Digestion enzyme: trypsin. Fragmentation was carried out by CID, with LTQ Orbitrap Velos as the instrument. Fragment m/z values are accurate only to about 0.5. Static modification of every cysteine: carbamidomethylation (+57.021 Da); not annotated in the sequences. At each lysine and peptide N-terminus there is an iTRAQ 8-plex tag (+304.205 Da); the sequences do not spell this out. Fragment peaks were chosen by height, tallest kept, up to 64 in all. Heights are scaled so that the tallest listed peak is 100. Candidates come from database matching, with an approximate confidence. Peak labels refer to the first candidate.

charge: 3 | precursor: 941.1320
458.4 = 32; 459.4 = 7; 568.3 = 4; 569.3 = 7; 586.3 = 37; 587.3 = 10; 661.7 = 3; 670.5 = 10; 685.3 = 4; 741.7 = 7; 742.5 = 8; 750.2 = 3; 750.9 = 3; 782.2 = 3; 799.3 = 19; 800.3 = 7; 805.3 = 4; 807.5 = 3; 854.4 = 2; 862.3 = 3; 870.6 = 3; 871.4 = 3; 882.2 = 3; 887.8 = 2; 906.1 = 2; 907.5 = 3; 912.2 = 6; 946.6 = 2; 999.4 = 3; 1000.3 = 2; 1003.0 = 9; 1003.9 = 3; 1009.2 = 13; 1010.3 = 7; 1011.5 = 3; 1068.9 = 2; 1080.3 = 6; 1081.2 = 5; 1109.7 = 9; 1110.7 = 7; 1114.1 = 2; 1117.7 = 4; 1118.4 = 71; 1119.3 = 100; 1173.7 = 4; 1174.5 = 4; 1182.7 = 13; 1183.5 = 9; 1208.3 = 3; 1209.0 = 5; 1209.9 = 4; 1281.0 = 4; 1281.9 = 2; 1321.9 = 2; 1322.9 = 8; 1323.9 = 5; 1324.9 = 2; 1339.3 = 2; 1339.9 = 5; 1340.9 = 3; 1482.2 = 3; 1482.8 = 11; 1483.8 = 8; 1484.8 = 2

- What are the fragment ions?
  458.4 is y4, 586.3 is y5, 685.3 is y6, 799.3 is y7, 670.5 is y12++, 807.5 is y14++, 1009.2 is y18++, 805.3 is b5, 1482.8 is b11, 1118.4 is b18++, 1182.7 is b19++, 568.3 is y5-H2O, 569.3 is y5-NH3, 1003.0 is b16-H2O++, 1109.7 is b18-H2O++, 459.4 is y4 isotope, 587.3 is y5 isotope, 800.3 is y7 isotope, 1483.8 is b11 isotope

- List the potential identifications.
  1. ANSLDGFAQNCPQDSINVQPVSR [99%]

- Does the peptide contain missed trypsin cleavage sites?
  The peptide contains none.

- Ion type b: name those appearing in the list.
  b5, b11, b18 and b19.